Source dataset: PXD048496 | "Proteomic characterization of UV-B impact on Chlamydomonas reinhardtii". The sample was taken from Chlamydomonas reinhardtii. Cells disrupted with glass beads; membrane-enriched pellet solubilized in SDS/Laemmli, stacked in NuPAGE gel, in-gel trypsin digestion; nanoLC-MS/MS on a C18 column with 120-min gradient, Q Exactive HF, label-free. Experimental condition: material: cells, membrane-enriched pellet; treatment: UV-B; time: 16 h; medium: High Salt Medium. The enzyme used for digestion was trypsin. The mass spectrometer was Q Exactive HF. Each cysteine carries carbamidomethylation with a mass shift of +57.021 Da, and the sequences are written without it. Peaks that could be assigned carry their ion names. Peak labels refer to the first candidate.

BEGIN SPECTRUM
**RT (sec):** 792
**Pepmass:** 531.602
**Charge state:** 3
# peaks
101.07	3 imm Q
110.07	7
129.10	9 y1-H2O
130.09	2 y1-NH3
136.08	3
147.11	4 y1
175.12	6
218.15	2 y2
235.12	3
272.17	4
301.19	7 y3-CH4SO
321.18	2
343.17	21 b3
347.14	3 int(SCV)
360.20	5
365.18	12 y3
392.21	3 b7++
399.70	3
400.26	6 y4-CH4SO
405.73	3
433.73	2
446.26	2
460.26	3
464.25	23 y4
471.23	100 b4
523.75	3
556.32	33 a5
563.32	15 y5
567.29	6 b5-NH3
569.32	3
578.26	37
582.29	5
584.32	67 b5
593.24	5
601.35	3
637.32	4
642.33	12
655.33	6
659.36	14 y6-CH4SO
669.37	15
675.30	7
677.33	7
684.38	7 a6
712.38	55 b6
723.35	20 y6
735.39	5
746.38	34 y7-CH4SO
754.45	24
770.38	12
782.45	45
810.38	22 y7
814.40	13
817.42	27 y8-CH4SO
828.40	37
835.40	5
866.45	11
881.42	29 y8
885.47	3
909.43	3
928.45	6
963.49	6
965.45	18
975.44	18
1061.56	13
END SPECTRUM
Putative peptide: RADQLQASCVVM[Oxidation]AK
Confidence in the match: very strong, 99%
Theoretical neutral mass: 1591.7810 Da
Cleavages seen: 11 of 13
Taxon: Chlamydomonas reinhardtii
Observed mass: 1591.784 Da
Order taken from the database: R1-D3